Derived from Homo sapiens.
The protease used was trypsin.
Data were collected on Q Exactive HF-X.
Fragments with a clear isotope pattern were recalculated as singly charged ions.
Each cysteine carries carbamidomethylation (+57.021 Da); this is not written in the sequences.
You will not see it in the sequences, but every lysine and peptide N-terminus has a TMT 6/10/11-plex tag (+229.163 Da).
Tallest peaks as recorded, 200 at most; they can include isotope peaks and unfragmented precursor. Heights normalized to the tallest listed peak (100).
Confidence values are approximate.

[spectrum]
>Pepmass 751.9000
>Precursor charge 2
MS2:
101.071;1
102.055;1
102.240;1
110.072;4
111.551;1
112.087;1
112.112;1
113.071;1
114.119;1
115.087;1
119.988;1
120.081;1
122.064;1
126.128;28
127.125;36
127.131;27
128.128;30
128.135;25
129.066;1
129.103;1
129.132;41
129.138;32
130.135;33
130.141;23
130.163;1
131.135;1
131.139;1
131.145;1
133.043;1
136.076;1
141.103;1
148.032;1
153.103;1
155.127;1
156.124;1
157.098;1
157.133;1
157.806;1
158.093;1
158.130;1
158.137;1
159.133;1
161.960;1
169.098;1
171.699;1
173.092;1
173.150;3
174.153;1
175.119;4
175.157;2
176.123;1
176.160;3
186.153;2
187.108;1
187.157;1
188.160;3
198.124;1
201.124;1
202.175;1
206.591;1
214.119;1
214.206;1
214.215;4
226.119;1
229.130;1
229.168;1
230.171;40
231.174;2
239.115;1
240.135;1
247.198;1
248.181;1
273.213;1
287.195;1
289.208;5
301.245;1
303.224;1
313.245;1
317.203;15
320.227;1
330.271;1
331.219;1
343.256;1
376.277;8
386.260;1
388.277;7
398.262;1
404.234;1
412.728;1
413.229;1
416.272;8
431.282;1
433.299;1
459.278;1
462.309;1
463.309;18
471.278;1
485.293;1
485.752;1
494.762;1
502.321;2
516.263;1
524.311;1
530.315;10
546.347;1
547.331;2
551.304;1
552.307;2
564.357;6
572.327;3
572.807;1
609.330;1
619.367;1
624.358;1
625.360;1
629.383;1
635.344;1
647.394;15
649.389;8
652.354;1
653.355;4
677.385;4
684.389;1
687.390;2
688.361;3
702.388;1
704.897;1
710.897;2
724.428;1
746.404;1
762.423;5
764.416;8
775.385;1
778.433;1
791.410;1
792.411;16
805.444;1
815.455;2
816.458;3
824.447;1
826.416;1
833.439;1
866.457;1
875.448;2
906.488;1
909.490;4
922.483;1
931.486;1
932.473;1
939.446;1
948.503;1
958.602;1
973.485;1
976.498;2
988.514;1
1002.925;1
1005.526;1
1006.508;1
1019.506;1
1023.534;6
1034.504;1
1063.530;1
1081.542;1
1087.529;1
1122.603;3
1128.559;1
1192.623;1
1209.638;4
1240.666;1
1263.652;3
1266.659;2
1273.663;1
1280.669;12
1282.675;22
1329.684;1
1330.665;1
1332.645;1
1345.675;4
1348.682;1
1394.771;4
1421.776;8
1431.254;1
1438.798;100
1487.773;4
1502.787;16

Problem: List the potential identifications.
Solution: SVNFDM(ox)TSK 0.99

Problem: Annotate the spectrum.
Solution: reporter = 129.13 | cleaved tag = 230.17 | reporter = 127.13 | reporter = 130.14 | reporter = 129.14 | reporter = 128.13 | reporter = 126.13 | reporter = 127.13 | reporter = 128.14 | reporter = 130.14 | y2 = 463.31 | b5 = 792.41 | precursor = 1502.79 | b1 = 317.20 | y4-CH4SO = 647.39 | b3 = 530.32 | a4 = 649.39 | y1 = 376.28 | b2 = 416.27 | a5 = 764.42 | a2 = 388.28 | y7-CH4SO = 1023.53 | y3 = 564.36 | y5-CH4SO = 762.42 | a1 = 289.21 | b4 = 677.39 | y6-CH4SO = 909.49 | y8-CH4SO = 1122.60 | a3 = 502.32 | cleaved tag iso1 = 231.17 | b6-CH4SO = 875.45 | y3-NH3 = 547.33 | b7-CH4SO = 976.50 | reporter = 131.14 | imm(F) = 120.08 | reporter = 131.15 | b2-H2O = 398.26 | b8-CH4SO = 1063.53 | b5-NH3 = 775.39 | b6 = 939.45 | y6 = 973.49 | y7 = 1087.53 | y3-H2O = 546.35 | y5 = 826.42 | reporter = 131.14

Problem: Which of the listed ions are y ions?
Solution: y1, y2, y3, y5, y6 and y7.

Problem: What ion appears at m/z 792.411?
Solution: At m/z 792.411: b5, corresponding to the first 5 residues (SVNFD), charge 1+.

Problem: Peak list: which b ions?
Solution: b1, b2, b3, b4, b5 and b6.

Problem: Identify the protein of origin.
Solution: Programmed cell death 6-interacting protein (PDCD6IP, Q8WUM4), residues 575 to 583.